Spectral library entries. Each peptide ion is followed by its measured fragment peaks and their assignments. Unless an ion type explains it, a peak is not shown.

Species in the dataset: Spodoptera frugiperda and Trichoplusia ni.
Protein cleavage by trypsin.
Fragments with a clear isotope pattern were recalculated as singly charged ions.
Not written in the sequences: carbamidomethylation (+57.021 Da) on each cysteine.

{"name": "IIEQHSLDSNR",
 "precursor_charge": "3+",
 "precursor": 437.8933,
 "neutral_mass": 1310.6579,
 "Mz": [175.119, 199.181, 201.124, 215.139, 225.098, 227.176, 229.118, 240.099, 243.135, 258.109, 266.125, 359.166, 371.193, 376.195, 395.167, 453.208, 469.726, 474.194, 482.198, 491.222, 508.250, 604.306, 673.327, 674.318, 691.338, 810.386, 811.376, 828.397, 939.426, 956.453, 1067.486, 1085.499, 1180.568, 1198.584],
 "h": [7, 34, 4, 6, 4, 5, 2, 5, 5, 3, 2, 2, 2, 34, 10, 3, 14, 2, 3, 22, 2, 28, 3, 4, 95, 25, 4, 100, 5, 13, 42, 23, 10, 30],
 "annotation": ["y1", "a2", "internal SL", "internal IE-CO", "internal HS", "b2", "internal LD", "internal EQ-H2O", "internal IE", "internal EQ", "internal QH", "y3-NH3", "internal IEQ", "y3", "internal EQH", "internal HSLD", "y8-H2O^2", "y4-NH3", "internal EQHS", "y4", "internal IEQH", "y5", "y6-H2O", "y6-NH3", "y6", "y7-H2O", "y7-NH3", "y7", "y8-NH3", "y8", "y9-H2O", "y9", "y10-H2O", "y10"]}
Est. probability: 99%

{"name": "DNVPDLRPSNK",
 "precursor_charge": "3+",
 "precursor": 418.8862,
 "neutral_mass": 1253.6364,
 "Mz": [129.102, 130.086, 131.082, 147.113, 185.092, 202.084, 212.067, 213.051, 213.087, 230.078, 455.241, 714.428, 829.447, 926.508],
 "h": [19, 14, 14, 14, 5, 6, 4, 14, 7, 50, 6, 45, 31, 100],
 "annotation": ["y1-H2O", "y1-NH3", "y2^2", "y1", "internal PS", "a2", "b2-H2O", "b2-NH3", "internal PD", "b2", "y8-NH3^2", "y6", "y7", "y8"]}
Est. probability: 99%

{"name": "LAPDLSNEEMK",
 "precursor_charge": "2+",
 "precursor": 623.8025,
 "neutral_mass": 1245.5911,
 "Mz": [129.102, 130.086, 147.113, 157.134, 185.093, 185.129, 213.087, 278.153, 326.170, 389.184, 407.196, 413.202, 460.167, 536.239, 567.256, 650.287, 656.291, 737.314, 850.397, 965.426, 1044.465, 1062.478],
 "h": [3, 1, 4, 13, 8, 9, 23, 8, 5, 2, 2, 3, 1, 2, 1, 5, 2, 26, 34, 48, 5, 100],
 "annotation": ["y1-H2O", "y1-NH3", "y1", "a2", "internal PD-CO", "b2", "internal PD", "y2", "internal PDL", "y3-H2O", "y3", "internal PDLS", "internal SNEE", "y4", "y10^2", "y5", "internal PDLSNE", "y6", "y7", "y8", "y9-H2O", "y9"]}
Est. probability: 99%

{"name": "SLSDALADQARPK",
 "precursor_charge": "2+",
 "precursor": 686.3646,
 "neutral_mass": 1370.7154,
 "Mz": [147.112, 173.129, 201.124, 274.103, 385.175, 403.182, 456.207, 474.217, 586.307, 599.365, 677.856, 714.391, 785.429, 898.515, 969.555, 1084.574, 1128.569, 1171.594],
 "h": [6, 61, 34, 7, 6, 7, 11, 8, 10, 28, 7, 45, 100, 66, 34, 31, 8, 50],
 "annotation": ["y1", "a2", "b2", "internal SDA", "b4-H2O", "b4", "b5-H2O", "b5", "y11^2", "y5", "prec-NH3^2", "y6", "y7", "y8", "y9", "y10", "b11", "y11"]}
Est. probability: 99%